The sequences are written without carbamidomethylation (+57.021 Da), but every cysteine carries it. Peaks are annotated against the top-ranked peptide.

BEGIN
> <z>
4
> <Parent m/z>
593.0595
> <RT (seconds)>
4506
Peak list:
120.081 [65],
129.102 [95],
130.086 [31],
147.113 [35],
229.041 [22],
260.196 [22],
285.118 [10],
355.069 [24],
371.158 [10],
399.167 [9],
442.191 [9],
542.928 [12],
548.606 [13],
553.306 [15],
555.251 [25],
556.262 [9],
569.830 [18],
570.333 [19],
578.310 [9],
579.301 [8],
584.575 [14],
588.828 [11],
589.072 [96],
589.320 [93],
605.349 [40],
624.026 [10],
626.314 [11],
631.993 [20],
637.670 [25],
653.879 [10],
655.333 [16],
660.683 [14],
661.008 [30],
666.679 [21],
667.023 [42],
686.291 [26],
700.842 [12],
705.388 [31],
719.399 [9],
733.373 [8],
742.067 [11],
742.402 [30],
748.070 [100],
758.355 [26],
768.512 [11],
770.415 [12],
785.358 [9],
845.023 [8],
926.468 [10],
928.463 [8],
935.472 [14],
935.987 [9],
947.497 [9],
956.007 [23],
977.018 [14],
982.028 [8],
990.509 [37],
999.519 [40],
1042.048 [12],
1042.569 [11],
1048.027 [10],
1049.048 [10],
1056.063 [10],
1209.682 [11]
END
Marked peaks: {"285.118": "y2", "399.167": "y3", "555.251": "y5", "686.291": "y6", "785.358": "y7", "768.512": "b7", "569.830": "b11++", "1209.682": "b12", "605.349": "b12++", "653.879": "b13++", "719.399": "b14++", "977.018": "b19-H2O++", "120.081": "imm. F", "570.333": "b11++ 13C"}
Peptide call: KRVIISAPSADAPMFVMGVNHE
Estimated probability: 90%
Error: +2.4 ppm; Matched intensity: 19%; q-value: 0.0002; Protein: Glyceraldehyde-3-phosphate dehydrogenase (GAPDH, P04406); Residues: 117-138; Measured neutral mass: 2368.209 Da

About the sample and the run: Material from Homo sapiens was analysed. Sample details: material: frontal cortex; clinical group: Alzheimer's disease. The proteins had been digested by Lys-N. Note that the data were acquired on Orbitrap Eclipse with HCD fragmentation.